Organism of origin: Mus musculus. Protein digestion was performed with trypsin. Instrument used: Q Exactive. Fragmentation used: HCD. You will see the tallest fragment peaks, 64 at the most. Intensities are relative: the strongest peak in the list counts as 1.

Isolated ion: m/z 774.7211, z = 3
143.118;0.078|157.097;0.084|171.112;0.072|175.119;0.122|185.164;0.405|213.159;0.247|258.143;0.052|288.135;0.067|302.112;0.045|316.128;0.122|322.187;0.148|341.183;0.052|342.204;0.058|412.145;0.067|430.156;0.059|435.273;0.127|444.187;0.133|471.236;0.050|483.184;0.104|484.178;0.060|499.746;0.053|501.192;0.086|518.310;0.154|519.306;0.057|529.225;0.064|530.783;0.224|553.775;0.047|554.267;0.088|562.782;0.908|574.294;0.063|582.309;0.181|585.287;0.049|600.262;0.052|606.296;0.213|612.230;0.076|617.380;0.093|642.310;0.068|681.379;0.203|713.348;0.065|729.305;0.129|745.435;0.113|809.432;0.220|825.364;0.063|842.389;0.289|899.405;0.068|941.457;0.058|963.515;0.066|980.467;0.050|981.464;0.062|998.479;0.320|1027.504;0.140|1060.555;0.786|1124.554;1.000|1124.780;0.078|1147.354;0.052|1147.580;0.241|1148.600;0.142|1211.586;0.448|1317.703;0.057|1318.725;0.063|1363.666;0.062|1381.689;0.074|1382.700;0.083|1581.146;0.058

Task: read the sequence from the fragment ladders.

With m/z 774.7211 and charge 3+, the precursor has a neutral mass of 2321.141 Da.

y ions, from the C-terminus, starting at water plus a proton (19.018):
y1 175.119: +156.101 = R
y2 322.187: +147.068 = F
y3 435.273: +113.086 = L/I
y4 582.309: +147.036 = M(+15.99)
y5 681.379: +99.070 = V
y6 809.432: +128.053 = Q
y ion 1027.504: +218.072 = a gap (could be A + M(+15.99), or M + S, in either order)
y ion 1124.554: +97.050 = P
y ion 1211.586: +87.032 = S
y ion 1381.689: +170.103 = a gap (could be A + V, or G + L/I, in either order)
What remains between the final y ion and the whole peptide (MH+)? 940.46 = an unassigned stretch

Reading from the N-terminal end, the b series starts at a proton (1.007):
b2 213.159: +212.152 = a gap (could be L/I + V, in either order)
b3 342.204: +129.045 = E
b ion 642.310: +300.106 = a gap (could be H + Y, or N + W, in either order)
b ion 713.348: +71.038 = A
b ion 842.389: +129.041 = E
b ion 941.457: +99.068 = V
b ion 998.479: +57.022 = G

Given the precursor mass, the b ion at 998.479 and the y ion at 1211.586 break bonds that are 113.09 apart: L/I

Together the steps give {212.152}E{300.106}AEVGLSP{218.072}QVM[Oxidation]LFR, with each open stretch written as its mass. L is written for L/I.

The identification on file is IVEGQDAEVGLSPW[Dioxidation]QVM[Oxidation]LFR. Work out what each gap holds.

The gap of 212.152 is IV, calculated 212.152.
The gap of 300.106 is GQD, calculated 300.107.
The gap of 218.072 is W[Dioxidation], calculated 218.069.
Calculated mass 2321.136 Da; observed 2321.141 Da.

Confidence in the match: 90%
What each peak is: 175.12 (y1); 322.19 (y2); 435.27 (y3); 582.31 (y4); 681.38 (y5); 809.43 (y6); 1027.50 (y7); 1124.55 (y8); 562.78 (y8++); 1211.59 (y9); 606.30 (y9++); 1381.69 (y11); 213.16 (b2); 342.20 (b3); 642.31 (b6); 713.35 (b7); 842.39 (b8); 941.46 (b9); 998.48 (b10); 518.31 (y4-CH4SO); 617.38 (y5-CH4SO); 745.44 (y6-CH4SO); 1060.56 (y8-CH4SO); 530.78 (y8-CH4SO++); 554.27 (y8-NH3++); 1317.70 (y11-CH4SO); 825.36 (b8-NH3); 980.47 (b10-H2O); 185.16 (a2); 143.12 (GL-CO internal); 157.10 (VG internal); 171.11 (GL internal); 258.14 (GLS internal); 288.14 (PW[Dioxidation]-CO internal); 316.13 (PW[Dioxidation] internal); 430.16 (EGQD internal); 444.19 (PW[Dioxidation]Q internal); 1382.70 (y11 13C)